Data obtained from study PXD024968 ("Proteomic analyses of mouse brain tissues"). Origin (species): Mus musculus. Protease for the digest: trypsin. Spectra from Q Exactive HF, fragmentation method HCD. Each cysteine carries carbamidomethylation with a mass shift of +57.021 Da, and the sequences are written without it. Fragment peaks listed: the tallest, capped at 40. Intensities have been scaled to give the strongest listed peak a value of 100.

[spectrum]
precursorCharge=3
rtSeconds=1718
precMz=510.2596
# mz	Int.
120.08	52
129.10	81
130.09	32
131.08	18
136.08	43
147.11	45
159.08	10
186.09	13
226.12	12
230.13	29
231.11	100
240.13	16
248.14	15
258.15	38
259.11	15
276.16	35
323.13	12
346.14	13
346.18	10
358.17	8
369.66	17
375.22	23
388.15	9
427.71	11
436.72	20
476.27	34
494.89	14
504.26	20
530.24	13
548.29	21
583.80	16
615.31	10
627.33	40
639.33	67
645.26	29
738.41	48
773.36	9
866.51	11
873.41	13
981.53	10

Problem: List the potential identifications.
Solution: QFSANDKVYTVEK, probability 99%

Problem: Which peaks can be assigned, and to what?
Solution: 120.08 (F immonium); 129.10 (y1-H2O); 130.09 (y1-NH3); 131.08 (SA-CO internal); 136.08 (Y immonium); 147.11 (y1); 159.08 (SA internal); 230.13 (y4-NH3(2+)); 248.14 (a2); 258.15 (y2-H2O); 259.11 (b2-NH3); 276.16 (y2); 346.14 (b3-NH3); 358.17 (NDK internal); 375.22 (y3); 388.15 (SAND internal); 436.72 (b8-H2O(2+)); 476.27 (y4); 504.26 (parent-H2O(3+)); 530.24 (b5-H2O); 548.29 (y9(2+)); 583.80 (y10(2+)); 627.33 (y11(2+)); 639.33 (y5); 645.26 (b6-H2O); 738.41 (y6); 773.36 (b7-H2O); 866.51 (y7); 873.41 (b8-NH3); 981.53 (y8)

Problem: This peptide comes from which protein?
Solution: Phosphoglucomutase-1 (Pgm1, Q9D0F9), residues 458 to 470.

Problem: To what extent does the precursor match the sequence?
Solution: The expected m/z is 510.2596, making the error 0.0 ppm.

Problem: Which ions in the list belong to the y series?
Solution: y1, y2, y3, y4, y5, y6, y7, y8, y9, y10 and y11.